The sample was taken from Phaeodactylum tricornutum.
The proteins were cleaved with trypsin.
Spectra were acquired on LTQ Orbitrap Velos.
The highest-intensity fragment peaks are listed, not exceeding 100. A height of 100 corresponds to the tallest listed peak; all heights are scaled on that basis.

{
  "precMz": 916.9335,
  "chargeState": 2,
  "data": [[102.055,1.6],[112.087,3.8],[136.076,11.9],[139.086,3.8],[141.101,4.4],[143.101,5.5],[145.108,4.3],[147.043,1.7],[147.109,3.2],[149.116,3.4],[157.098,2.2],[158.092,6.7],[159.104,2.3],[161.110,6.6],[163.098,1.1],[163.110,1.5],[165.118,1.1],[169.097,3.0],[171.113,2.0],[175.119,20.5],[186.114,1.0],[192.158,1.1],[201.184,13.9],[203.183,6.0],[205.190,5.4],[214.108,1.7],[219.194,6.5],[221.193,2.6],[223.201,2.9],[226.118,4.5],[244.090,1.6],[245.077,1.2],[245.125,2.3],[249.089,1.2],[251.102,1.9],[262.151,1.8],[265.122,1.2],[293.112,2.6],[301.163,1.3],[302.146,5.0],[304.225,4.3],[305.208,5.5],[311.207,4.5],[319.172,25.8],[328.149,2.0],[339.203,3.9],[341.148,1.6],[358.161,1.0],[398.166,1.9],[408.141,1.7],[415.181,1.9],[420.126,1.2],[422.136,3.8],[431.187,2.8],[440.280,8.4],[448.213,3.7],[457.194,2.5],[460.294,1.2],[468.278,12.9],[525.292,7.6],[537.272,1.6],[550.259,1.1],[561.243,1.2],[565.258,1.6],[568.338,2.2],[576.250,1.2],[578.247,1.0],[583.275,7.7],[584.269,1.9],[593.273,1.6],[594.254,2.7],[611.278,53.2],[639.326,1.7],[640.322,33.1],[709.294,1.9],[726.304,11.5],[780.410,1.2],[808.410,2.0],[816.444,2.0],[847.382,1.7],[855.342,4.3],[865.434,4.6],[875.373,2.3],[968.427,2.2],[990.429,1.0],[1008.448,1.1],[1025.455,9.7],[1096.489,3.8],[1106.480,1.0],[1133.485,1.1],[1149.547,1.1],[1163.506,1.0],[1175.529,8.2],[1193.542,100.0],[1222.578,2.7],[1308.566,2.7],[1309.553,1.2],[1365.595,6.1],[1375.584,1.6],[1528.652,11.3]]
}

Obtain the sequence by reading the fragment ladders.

Precursor (2+) at m/z 916.9335: neutral mass 1831.852 Da.

The y ladder begins at 19.018 (water plus a proton) and is read from the C-terminus:
y1 175.119: +156.101 = R
y2 262.151: +87.032 = S
y3 319.172: +57.021 = G
y4 448.213: +129.041 = a mass that would fit E
y5 611.278: +163.065 = Y
y6 726.304: +115.026 = D
y7 855.342: +129.038 = E
y8 968.427: +113.085 = L/I
y9 1025.455: +57.028 = G
y10 1096.489: +71.034 = A
y11 1193.542: +97.053 = P
y12 1308.566: +115.024 = D
y13 1365.595: +57.029 = G
From: last y ion; to: whole peptide (MH+); difference: 467.26 = Y with the terminal +304.21

From a start of one proton (1.007), the b ions read from the N-terminal end:
b1 468.278: +467.271 = Y with the terminal +304.21
b2 525.292: +57.014 = G
b3 640.322: +115.030 = D
b5 808.410: +168.088 = a mass that would fit A + P
b6 865.434: +57.024 = G
b 1222.578: +357.144 = a gap, not read here

Reading, N- to C-terminus: [+304.2054]-YGDPAGLEDY<129.041>GSR (unresolved stretches are given as masses). L is written for L/I.

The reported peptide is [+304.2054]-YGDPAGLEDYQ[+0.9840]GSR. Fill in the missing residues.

129.041 Da is Q[+0.9840], whose residues add up to 129.043.
The whole peptide comes to 1831.853 Da, against 1831.852 measured.

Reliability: firm
What each peak is: 175.12 y1 | 262.15 y2 | 319.17 y3 | 448.21 y4 | 611.28 y5 | 726.30 y6 | 855.34 y7 | 968.43 y8 | 1025.46 y9 | 1096.49 y10 | 1193.54 y11 | 1308.57 y12 | 1365.60 y13 | 468.28 b1 | 525.29 b2 | 640.32 b3 | 808.41 b5 | 865.43 b6 | 1222.58 b9 | 158.09 y1-NH3 | 245.13 y2-NH3 | 301.16 y3-H2O | 302.15 y3-NH3 | 431.19 y4-NH3 | 593.27 y5-H2O | 594.25 y5-NH3 | 1175.53 y11-H2O | 440.28 a1 | 141.10 int PA-CO | 169.10 int PA | 171.11 int GL | 226.12 int PAG | 245.08 int ED | 293.11 int YQ[+0.9840] | 339.20 int PAGL | 358.16 int LED | 408.14 int EDY | 415.18 int GLED | 583.28 int PAGLED | 102.06 imm E | 112.09 imm R-NH3 | 136.08 imm Y